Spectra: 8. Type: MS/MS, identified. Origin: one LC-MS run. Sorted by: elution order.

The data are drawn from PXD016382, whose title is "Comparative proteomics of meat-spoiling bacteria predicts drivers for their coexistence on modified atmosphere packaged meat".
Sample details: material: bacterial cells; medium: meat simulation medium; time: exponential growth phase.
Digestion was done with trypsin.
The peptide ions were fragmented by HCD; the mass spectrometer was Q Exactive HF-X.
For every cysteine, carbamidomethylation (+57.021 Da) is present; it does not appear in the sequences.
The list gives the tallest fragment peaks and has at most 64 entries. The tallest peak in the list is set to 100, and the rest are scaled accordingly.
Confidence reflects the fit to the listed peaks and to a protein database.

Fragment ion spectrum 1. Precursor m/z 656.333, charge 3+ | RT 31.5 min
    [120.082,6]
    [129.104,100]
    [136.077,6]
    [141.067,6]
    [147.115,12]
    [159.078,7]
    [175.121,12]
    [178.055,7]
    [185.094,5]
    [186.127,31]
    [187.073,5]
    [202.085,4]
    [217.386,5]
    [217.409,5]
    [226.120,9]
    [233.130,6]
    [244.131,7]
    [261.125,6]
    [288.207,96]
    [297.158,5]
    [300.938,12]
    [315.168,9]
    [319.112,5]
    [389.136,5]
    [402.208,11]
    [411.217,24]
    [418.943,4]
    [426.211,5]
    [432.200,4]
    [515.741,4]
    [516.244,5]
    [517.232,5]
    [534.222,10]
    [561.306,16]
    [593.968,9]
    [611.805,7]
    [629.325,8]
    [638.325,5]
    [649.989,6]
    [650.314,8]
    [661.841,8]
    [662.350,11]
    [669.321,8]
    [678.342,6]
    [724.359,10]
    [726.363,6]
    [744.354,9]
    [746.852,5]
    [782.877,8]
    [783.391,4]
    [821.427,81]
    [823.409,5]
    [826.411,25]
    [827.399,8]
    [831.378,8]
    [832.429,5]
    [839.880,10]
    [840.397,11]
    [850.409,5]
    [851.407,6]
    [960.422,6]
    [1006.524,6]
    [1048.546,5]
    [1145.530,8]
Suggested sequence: ADKSNIDSEGKPYTGDIR isolated at M+1, probability 0.99
Share of listed intensity explained: 58% | Backbone bonds with an ion: 13 of 17
Explained peaks: 136.077 (Imm-Y); 159.078 (a2); 175.121 (y1); 187.073 (b2); 233.130 (internal-PY-CO); 244.131 (internal-DK); 261.125 (internal-PY); 288.207 (y2); 297.158 (b3-H2O); 315.168 (b3); 402.208 (y7-H2O^2); 411.217 (y7^2); 516.244 (b5); 534.222 (internal-PYTGD); 561.306 (y5); 593.968 (y16^3); 611.805 (y11^2); 629.325 (b6); 649.989 (precursor-H2O^3); 650.314 (precursor-NH3^3); 669.321 (y12^2); 724.359 (y6); 744.354 (b7); 782.877 (y14^2); 821.427 (y7); 826.411 (y15^2); 831.378 (b8); 839.880 (b16^2); 960.422 (b9); 1006.524 (y9); 1145.530 (b11)

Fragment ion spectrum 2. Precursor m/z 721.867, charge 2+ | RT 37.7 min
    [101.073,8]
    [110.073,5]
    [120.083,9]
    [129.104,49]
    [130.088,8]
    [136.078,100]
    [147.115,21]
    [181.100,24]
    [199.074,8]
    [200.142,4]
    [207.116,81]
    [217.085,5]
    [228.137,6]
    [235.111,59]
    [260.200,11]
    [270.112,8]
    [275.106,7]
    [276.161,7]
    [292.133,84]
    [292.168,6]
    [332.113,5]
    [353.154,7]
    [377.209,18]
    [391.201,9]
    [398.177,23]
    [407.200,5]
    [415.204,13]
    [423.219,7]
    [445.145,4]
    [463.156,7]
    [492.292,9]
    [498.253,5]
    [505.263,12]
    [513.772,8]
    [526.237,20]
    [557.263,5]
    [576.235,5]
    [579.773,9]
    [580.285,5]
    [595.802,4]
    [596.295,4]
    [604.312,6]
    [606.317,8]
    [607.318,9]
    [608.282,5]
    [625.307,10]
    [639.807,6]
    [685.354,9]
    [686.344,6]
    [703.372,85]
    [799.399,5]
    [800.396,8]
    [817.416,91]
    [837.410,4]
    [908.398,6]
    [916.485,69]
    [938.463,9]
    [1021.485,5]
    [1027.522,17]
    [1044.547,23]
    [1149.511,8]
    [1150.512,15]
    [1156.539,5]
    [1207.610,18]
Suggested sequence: SFYQVNPTQTEK isolated at M+1, probability 0.99
Share of listed intensity explained: 80% | Backbone bonds with an ion: 9 of 11
Explained peaks: 101.073 (Imm-Q); 120.083 (Imm-F); 129.104 (y1-H2O); 130.088 (y1-NH3); 136.078 (Imm-Y); 147.115 (y1); 200.142 (internal-QV-CO); 207.116 (a2); 228.137 (internal-QV); 235.111 (b2); 276.161 (y2); 292.133 (internal-YQ); 377.209 (y3); 391.201 (internal-YQV); 398.177 (b3); 513.772 (y9-H2O^2); 526.237 (b4); 557.263 (internal-PTQTE); 595.802 (y10-NH3^2); 604.312 (y10^2); 606.317 (y5); 607.318 (y5 13C); 608.282 (b5-NH3); 625.307 (b5); 685.354 (y6-H2O); 686.344 (y6-NH3); 703.372 (y6); 799.399 (y7-H2O); 800.396 (y7-NH3); 817.416 (y7); 916.485 (y8); 1027.522 (y9-NH3); 1044.547 (y9); 1207.610 (y10)

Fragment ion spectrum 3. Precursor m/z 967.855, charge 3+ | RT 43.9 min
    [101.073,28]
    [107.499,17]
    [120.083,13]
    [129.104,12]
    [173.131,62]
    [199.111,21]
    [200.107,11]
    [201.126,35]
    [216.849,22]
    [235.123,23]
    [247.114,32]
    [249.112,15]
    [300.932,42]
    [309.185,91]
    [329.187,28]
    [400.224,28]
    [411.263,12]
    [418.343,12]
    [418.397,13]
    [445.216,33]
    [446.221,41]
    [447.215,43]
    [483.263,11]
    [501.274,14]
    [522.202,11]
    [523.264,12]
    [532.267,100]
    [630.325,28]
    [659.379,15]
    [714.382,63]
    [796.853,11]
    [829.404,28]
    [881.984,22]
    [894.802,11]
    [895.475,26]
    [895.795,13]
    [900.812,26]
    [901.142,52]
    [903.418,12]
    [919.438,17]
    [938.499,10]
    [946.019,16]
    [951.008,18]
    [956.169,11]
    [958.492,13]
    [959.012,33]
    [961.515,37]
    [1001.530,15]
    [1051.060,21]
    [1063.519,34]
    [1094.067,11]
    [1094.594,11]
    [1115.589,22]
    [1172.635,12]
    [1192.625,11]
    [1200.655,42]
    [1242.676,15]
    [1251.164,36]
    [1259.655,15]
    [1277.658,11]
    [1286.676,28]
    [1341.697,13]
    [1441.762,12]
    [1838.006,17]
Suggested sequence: SLQATGLEVTGIRDVTPVPHN[+0.9840]GCRPPK isolated at M+1, probability 0.90
Share of listed intensity explained: 57% | Backbone bonds with an ion: 13 of 26
Explained peaks: 101.073 (Imm-Q); 129.104 (y1-H2O); 173.131 (a2); 199.111 (internal-TP); 200.107 (internal-QA); 201.126 (b2); 235.123 (internal-PH); 329.187 (b3); 400.224 (b4); 483.263 (b5-H2O); 501.274 (b5); 532.267 (y9^2); 630.325 (y11^2); 714.382 (y6); 829.404 (y7); 900.812 (y25^3); 901.142 (y25^3 13C); 951.008 (y17^2); 961.515 (precursor-H2O^3); 1001.530 (y18^2); 1051.060 (y19^2); 1063.519 (y9); 1115.589 (y20^2); 1200.655 (y22^2); 1251.164 (y23^2); 1259.655 (y11); 1277.658 (y24-H2O^2); 1286.676 (y24^2); 1341.697 (y25-H2O^2); 1441.762 (b14); 1838.006 (b18)

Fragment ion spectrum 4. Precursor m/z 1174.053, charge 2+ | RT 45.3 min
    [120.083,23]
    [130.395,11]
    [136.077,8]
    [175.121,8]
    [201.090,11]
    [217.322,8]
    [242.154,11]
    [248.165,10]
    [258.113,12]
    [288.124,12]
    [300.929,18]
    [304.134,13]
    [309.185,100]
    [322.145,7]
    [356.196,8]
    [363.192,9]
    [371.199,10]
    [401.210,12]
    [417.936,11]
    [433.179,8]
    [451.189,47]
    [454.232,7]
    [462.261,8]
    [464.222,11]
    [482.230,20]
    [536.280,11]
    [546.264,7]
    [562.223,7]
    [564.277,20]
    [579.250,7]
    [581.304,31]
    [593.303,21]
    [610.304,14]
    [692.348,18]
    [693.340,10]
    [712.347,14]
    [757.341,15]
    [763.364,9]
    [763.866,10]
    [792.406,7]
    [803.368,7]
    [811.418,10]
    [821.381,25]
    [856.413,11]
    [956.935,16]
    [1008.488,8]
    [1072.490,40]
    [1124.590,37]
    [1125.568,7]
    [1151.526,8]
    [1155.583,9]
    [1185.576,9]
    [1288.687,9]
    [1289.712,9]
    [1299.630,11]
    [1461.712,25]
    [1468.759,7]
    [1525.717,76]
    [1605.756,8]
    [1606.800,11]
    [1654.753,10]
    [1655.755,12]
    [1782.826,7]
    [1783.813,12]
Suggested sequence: YSAEIQEPENISEVM[+15.9949]SNAYR isolated at M+1, probability 0.99
Share of listed intensity explained: 47% | Backbone bonds with an ion: 12 of 19
Explained peaks: 136.077 (Imm-Y); 175.121 (y1); 288.124 (internal-SAE); 304.134 (b3-H2O); 322.145 (b3); 371.199 (internal-EIQ); 401.210 (internal-SAEI); 433.179 (b4-H2O); 451.189 (b4); 536.280 (a5); 546.264 (b5-H2O); 564.277 (b5); 610.304 (y5); 693.340 (y6-CH4SO); 757.341 (y6); 763.364 (y13^2); 763.866 (y13^2 13C); 803.368 (b7-H2O); 821.381 (b7); 856.413 (y7); 1008.488 (y9-CH4SO); 1072.490 (y9); 1185.576 (y10); 1299.630 (y11); 1461.712 (y13-CH4SO); 1525.717 (y13); 1654.753 (y14); 1655.755 (y14 13C); 1782.826 (y15)

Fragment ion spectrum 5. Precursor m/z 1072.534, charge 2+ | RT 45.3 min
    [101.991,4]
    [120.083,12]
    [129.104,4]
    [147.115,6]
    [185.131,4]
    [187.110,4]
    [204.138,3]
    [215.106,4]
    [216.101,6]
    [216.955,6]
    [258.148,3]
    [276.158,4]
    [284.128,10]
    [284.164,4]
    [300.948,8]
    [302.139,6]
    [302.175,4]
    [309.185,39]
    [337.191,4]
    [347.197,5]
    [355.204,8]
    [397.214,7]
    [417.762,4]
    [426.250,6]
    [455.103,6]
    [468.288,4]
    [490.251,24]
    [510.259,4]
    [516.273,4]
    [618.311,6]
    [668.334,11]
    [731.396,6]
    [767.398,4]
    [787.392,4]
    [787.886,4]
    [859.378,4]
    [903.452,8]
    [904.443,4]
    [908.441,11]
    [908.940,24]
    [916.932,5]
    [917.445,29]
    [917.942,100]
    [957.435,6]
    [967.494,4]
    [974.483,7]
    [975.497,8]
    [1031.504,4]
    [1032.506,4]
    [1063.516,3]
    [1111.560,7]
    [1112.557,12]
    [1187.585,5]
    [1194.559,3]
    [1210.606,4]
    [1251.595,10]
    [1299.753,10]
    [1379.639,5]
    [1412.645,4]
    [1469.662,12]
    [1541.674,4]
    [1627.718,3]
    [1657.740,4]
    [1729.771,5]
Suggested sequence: ALTSIDYQGYQGDIQPM[+15.9949]AR isolated at M+1, probability 0.90
Share of listed intensity explained: 21% | Backbone bonds with an ion: 10 of 18
Explained peaks: 185.131 (b2); 355.204 (b4-H2O); 426.250 (y4-CH4SO); 468.288 (b5-H2O); 490.251 (y4); 618.311 (y5); 731.396 (y6); 903.452 (y8); 1031.504 (y9); 1032.506 (y9 13C); 1063.516 (precursor-NH3^2); 1112.557 (b10); 1194.559 (y10); 1251.595 (y11); 1379.639 (y12); 1412.645 (b13); 1657.740 (y14)

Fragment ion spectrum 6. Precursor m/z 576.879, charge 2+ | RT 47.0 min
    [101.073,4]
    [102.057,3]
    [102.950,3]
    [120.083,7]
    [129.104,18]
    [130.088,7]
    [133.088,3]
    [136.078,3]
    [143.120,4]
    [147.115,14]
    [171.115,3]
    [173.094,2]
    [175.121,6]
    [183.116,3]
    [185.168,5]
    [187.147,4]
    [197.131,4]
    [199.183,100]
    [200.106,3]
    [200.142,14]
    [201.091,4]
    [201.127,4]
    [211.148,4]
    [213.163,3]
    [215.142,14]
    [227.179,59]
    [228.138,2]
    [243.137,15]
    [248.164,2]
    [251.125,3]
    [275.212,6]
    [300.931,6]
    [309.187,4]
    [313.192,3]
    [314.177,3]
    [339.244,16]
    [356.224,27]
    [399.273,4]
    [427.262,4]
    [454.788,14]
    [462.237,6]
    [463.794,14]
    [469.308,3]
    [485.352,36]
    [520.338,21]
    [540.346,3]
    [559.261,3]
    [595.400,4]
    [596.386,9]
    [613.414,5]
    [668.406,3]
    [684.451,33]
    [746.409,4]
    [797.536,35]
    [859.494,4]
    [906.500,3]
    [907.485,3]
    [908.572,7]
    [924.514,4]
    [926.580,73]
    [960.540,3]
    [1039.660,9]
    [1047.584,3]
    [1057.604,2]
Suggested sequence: LLELAQPLKK, probability 0.99
Share of listed intensity explained: 81% | Backbone bonds with an ion: 8 of 9 | Peptide ends: one end was not made by the enzyme
Explained peaks: 101.073 (Imm-Q); 102.057 (Imm-E); 129.104 (y1-H2O); 130.088 (y1-NH3); 147.115 (y1); 199.183 (a2); 200.106 (internal-AQ); 211.148 (internal-PL); 215.142 (internal-LE-CO); 227.179 (b2); 243.137 (internal-LE); 275.212 (y2); 313.192 (internal-LAQ); 314.177 (internal-ELA); 339.244 (internal-PLK); 356.224 (b3); 399.273 (y7^2); 427.262 (internal-LELA); 454.788 (y8-H2O^2); 463.794 (y8^2); 469.308 (b4); 485.352 (y4); 520.338 (y9^2); 540.346 (b5); 596.386 (y5-NH3); 613.414 (y5); 668.406 (b6); 684.451 (y6); 797.536 (y7); 908.572 (y8-H2O); 926.580 (y8); 1039.660 (y9)

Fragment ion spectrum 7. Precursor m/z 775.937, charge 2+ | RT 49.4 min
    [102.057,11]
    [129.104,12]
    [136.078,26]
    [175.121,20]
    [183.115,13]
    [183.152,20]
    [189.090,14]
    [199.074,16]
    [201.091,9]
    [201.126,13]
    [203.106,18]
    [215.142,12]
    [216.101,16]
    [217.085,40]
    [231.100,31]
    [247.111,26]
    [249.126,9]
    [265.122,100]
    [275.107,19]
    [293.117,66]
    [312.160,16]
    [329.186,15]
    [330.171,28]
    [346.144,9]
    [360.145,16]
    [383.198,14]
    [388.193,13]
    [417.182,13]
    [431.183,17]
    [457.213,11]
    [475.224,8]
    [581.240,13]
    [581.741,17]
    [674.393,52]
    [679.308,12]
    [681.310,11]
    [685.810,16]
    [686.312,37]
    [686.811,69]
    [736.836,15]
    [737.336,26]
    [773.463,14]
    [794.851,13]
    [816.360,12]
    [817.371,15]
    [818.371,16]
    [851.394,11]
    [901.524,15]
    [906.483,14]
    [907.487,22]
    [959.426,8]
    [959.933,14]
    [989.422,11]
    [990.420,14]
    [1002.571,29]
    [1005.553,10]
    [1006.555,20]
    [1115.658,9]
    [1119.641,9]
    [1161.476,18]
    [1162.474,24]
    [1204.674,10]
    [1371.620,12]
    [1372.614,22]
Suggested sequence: EFSALTQVPSTTIR isolated at M+1, probability 0.90
Share of listed intensity explained: 14% | Backbone bonds with an ion: 6 of 13
Explained peaks: 102.057 (a1); 175.121 (y1); 249.126 (a2); 346.144 (b3-H2O); 417.182 (b4-H2O); 674.393 (y6); 773.463 (y7); 901.524 (y8); 1002.571 (y9); 1115.658 (y10)

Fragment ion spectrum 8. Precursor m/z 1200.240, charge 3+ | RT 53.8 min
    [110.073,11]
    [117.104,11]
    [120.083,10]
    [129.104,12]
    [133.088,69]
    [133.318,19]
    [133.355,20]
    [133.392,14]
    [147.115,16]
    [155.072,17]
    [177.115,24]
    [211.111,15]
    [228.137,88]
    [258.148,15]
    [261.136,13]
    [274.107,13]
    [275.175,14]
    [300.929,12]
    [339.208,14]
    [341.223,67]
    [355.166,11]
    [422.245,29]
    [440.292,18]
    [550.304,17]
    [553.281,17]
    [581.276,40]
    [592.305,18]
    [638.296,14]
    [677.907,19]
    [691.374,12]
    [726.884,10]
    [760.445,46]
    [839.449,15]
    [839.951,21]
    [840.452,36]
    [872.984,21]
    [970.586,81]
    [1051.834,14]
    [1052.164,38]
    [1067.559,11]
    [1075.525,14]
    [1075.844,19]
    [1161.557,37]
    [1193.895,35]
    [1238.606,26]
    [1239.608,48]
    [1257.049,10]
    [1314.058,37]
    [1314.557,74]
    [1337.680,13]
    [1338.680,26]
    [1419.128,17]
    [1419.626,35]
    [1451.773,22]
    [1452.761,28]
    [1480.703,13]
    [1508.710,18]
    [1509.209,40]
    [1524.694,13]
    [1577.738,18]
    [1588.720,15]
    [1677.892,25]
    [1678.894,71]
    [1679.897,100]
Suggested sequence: DGTVAHGGCTFCSVSGSGDFAGN[+0.9840]RIDPLPIQFQK isolated at M+2, probability 0.90
Share of listed intensity explained: 40% | Backbone bonds with an ion: 11 of 33
Explained peaks: 110.073 (Imm-H); 120.083 (Imm-F); 129.104 (y1-H2O); 147.115 (y1); 258.148 (y2-NH3); 274.107 (b3); 275.175 (y2); 339.208 (internal-PIQ); 355.166 (b4-H2O); 422.245 (y3); 550.304 (y4); 553.281 (a6); 581.276 (b6); 638.296 (b7); 677.907 (y11^2); 760.445 (y6); 872.984 (y15^2); 970.586 (y8); 1193.895 (precursor-NH3^3); 1238.606 (y23-H2O^2); 1314.058 (b26^2); 1314.557 (b26^2 13C); 1419.128 (b28^2); 1419.626 (b28^2 13C); 1508.710 (y28^2); 1509.209 (y28^2 13C)